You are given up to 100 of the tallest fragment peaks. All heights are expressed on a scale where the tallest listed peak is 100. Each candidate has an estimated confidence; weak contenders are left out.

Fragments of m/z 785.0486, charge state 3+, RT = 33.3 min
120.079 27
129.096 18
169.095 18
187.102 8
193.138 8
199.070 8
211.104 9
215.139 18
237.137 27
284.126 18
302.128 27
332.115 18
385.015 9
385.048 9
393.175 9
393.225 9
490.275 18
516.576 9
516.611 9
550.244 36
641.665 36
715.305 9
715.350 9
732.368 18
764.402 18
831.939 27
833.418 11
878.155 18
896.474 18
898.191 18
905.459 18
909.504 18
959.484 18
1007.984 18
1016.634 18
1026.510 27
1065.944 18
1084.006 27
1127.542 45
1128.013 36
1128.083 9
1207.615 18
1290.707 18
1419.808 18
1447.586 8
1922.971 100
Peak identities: 1016.634 -> y9, 831.939 -> y15^2+, 1922.971 -> y17 +PY, 1026.510 -> y18^2+ +E, 1084.006 -> y19^2+ +D, 1127.542 -> y20^2+ +S, 169.095 -> b2-H2O, 284.126 -> b3-H2O
Candidates:
1. VSDEPYDEESADIKSLVESLK (confidence 90%)
Elemental formula: C101H161N23O41
Monoisotopic mass: 2352.1220 Da
Error: +0.8 ppm
Backbone bonds with an ion: 6 of 20
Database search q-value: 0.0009
Order taken from the database: P5-Y6, D7-D12, I13-K21

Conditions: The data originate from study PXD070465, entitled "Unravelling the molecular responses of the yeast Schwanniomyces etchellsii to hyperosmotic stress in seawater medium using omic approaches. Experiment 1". Experimental condition: organism: Schwanniomyces etchellsii; strain: CECT 11406; material: yeast cells. Digested with trypsin. Acquisition was done on TripleTOF 6600+.